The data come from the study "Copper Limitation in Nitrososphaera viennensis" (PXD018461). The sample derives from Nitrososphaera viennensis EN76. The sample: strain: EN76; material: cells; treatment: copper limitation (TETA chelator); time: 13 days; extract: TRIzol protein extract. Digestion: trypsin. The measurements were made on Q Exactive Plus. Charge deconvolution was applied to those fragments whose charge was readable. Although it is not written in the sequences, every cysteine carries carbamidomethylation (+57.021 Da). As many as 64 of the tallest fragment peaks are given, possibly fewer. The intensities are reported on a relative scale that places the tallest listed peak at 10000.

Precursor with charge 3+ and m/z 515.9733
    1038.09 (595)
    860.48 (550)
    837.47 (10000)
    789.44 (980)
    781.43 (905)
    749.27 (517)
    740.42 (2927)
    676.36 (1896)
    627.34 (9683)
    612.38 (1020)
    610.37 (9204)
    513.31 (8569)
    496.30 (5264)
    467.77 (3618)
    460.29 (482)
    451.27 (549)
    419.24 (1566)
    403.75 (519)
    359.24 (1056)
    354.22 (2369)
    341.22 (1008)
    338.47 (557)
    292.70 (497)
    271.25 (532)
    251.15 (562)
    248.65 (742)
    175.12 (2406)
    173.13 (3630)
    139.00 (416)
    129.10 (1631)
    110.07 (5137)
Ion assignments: 175.12: y1 +R, 359.24: y3 +AL, 496.30: y4 +H, 248.65: y4^2, 627.34: y5 +M, 740.42: y6 +I, 837.47: y7 +P, 419.24: y7^2, 467.77: y8^2 +P, 513.31: b4, 612.38: b5 +V, 403.75: b7^2 +PP, 460.29: b8^2 +I, 110.07: imm. H
Match: RLKDVPPIMHALR - firm
PTMs: none
Calculated mass: 1544.8973 Da
Precursor error: +0.5 ppm
Bond coverage: 8 of 12
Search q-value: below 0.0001
From protein: protein-synthesizing GTPase (eif2g, A0A060HNT1)
Species: Nitrososphaera viennensis
Order not fixed by the main ion series: R1-D4, A11-L12